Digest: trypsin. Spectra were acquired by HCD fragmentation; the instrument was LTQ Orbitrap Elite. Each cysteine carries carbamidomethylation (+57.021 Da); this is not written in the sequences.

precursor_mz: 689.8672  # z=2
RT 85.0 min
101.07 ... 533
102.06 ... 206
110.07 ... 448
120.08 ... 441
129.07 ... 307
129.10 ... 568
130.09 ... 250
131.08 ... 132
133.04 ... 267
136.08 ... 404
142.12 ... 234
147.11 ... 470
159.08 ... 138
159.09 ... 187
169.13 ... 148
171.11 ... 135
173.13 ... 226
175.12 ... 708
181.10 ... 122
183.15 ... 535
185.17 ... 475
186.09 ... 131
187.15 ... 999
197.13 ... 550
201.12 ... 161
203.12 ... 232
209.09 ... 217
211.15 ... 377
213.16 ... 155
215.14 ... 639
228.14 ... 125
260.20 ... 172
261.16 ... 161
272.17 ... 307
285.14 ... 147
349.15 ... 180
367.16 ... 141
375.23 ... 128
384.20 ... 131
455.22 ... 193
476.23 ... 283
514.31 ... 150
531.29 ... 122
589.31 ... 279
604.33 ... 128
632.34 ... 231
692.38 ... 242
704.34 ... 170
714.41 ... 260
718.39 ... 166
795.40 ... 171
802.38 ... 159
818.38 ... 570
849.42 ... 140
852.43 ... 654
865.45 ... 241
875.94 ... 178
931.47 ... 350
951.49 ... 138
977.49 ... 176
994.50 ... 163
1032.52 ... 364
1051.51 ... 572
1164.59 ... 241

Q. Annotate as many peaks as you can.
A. 101.07 (imm Q), 102.06 (imm E), 120.08 (imm F), 129.10 (y1-H2O), 130.09 (y1-NH3), 147.11 (y1), 187.15 (a2), 197.13 (b2-H2O), 215.14 (b2), 375.23 (y3), 604.33 (y5), 865.45 (y7), 994.50 (y8), 1051.51 (y9), 1164.59 (y10)

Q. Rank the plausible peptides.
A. ITLGEFNTQEVK
Confidence: high, 99%
Likely co-fragmented peptide: GAGCTINDIWDR (2+, m/z 689.32): 129.07 (b2), 175.12 (y1), 186.09 (b3), 476.23 (y3), 589.31 (y4), 704.34 (y5), 818.38 (y6), 931.47 (y7), 1032.52 (y8)